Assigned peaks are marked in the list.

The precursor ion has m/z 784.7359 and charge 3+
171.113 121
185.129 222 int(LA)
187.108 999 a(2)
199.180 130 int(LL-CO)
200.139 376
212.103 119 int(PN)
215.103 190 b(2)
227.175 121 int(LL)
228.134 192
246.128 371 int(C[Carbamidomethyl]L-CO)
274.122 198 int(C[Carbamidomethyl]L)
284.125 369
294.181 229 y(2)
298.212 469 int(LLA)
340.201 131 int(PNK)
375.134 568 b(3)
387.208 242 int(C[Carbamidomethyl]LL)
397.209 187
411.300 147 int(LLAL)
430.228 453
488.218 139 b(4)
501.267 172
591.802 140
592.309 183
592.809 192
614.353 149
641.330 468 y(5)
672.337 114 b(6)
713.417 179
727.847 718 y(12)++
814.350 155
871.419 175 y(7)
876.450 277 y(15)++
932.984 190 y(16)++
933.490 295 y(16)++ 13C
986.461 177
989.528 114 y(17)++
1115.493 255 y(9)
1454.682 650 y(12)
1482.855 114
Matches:
#1 DVC[Carbamidomethyl]LLALLPNKEDTEPSYFK (secure, 99%)
Modifications: carbamidomethylation on C3
Formula: C106H166N24O34S
Intensity explained: 70%
Backbone bonds with an ion: 10 of 19
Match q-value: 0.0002
Precursor neutral mass: 2351.186 Da
Residues whose order the peaks leave open: D1-V2, P9-K11, E12-D13, T14-E15, P16-Y18, F19-K20

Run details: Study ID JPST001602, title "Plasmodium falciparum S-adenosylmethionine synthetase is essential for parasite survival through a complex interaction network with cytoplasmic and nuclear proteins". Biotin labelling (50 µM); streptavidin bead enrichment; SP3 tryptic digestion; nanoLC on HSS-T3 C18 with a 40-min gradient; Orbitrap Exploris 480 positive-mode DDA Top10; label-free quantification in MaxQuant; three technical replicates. Sample details: organism: Plasmodium falciparum; strain: NF54; extract: streptavidin pull-down of biotinylated proteins; method: nanoLC-MS/MS Orbitrap Exploris 480 DDA positive mode. Digest: trypsin. Fragmentation technique: HCD.